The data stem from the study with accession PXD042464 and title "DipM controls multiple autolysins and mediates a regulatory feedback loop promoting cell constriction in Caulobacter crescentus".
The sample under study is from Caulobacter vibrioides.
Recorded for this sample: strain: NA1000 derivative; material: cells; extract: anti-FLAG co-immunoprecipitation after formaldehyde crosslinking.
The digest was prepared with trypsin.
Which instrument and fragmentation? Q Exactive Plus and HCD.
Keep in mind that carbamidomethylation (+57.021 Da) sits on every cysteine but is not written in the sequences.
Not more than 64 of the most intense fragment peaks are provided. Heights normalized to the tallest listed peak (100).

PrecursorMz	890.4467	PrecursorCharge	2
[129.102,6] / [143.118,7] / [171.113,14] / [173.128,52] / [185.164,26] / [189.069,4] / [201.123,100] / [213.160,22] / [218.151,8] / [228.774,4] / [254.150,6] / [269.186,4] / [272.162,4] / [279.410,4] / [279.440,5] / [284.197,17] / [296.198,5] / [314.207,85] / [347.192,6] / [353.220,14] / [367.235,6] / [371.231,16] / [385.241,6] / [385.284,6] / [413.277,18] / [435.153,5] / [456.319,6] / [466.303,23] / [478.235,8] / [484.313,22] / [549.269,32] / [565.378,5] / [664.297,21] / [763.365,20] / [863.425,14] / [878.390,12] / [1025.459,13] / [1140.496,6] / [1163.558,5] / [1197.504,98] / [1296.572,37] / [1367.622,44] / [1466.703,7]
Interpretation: TVLVAVGDFDVDAMEAK (confident)
PTMs: none
Calculated monoisotopic mass: 1778.8761 Da
Precursor mass error: +1.6 ppm
Cleavages seen: 14 of 16
Protein: Peptidase, M16 family (CCNA_02721, A0A0H3CCX1)
Protein positions: 265-281
Neutral mass: 1778.879 Da
Residues whose order the peaks leave open: T1-V2, A16-K17
Explained peaks:
[129.102,6] <y1-H2O> / [143.118,7] <VA-CO internal> / [171.113,14] <VA internal> / [173.128,52] <a2> / [185.164,26] <VL-CO internal> / [189.069,4] <n/a> / [201.123,100] <b2> / [213.160,22] <VL internal> / [218.151,8] <y2> / [228.774,4] <n/a> / [254.150,6] <n/a> / [269.186,4] <n/a> / [272.162,4] <n/a> / [279.410,4] <n/a> / [279.440,5] <n/a> / [284.197,17] <LVA internal> / [296.198,5] <b3-H2O> / [314.207,85] <b3> / [347.192,6] <y3> / [353.220,14] <n/a> / [367.235,6] <n/a> / [371.231,16] <n/a> / [385.241,6] <n/a> / [385.284,6] <n/a> / [413.277,18] <b4> / [435.153,5] <GDFD internal> / [456.319,6] <a5> / [466.303,23] <b5-H2O> / [478.235,8] <y4> / [484.313,22] <b5> / [549.269,32] <y5> / [565.378,5] <b6-H2O> / [664.297,21] <y6> / [763.365,20] <y7> / [863.425,14] <n/a> / [878.390,12] <y8> / [1025.459,13] <y9> / [1140.496,6] <y10> / [1163.558,5] <n/a> / [1197.504,98] <y11> / [1296.572,37] <y12> / [1367.622,44] <y13> / [1466.703,7] <y14>